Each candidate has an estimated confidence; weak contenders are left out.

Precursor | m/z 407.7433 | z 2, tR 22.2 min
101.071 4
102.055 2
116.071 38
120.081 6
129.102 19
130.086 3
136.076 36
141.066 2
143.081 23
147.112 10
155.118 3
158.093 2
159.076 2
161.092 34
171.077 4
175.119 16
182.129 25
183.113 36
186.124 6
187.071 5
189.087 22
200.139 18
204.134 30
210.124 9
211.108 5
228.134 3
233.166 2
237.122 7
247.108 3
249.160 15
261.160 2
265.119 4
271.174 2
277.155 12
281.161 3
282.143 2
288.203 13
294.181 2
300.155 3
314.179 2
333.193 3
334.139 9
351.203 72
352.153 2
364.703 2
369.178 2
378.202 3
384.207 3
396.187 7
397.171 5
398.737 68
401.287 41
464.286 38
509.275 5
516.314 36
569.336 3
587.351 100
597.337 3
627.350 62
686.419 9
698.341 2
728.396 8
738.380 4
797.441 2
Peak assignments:
101.071,a1+
158.093,y1-NH3+
175.119,y1+
200.139,a2+
210.124,b2-H2O+
211.108,b2-NH3+
228.134,b2+
271.174,a3+
281.161,b3-H2O+
282.143,b3-NH3+
288.203,y2+
294.181,y5++
300.155,internal ADL
396.187,b4-H2O+
397.171,b4-NH3+
398.737,precursor-H2O++
401.287,y3+
509.275,b5-H2O+
516.314,y4+
569.336,y5-H2O+
587.351,y5+
686.419,y6+
Shortlist:
- QVADLLR, 99%
Elemental formula: C35H63N11O11; Mass error: +1.5 ppm; Bonds covered: 6 of 6; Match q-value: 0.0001
Probable second peptide in the scan: STYIFGK (2+, m/z 408.22): y1+ 147.112, b2+ 189.087, y2+ 204.134, y3+ 351.203, b3+ 352.153, y4+ 464.286, y5+ 627.350, y6+ 728.396

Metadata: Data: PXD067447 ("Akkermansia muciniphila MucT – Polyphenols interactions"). Material from Akkermansia muciniphila ATCC BAA-835 was analysed. Recorded for this sample: strain: MucT (ATCC BAA-835); material: cells; medium: basal medium; treatment: vehicle control; time: 12 h. The peptides come from proteins digested with trypsin. The measurements used Orbitrap Exploris 480 as the mass spectrometer and HCD for fragmentation.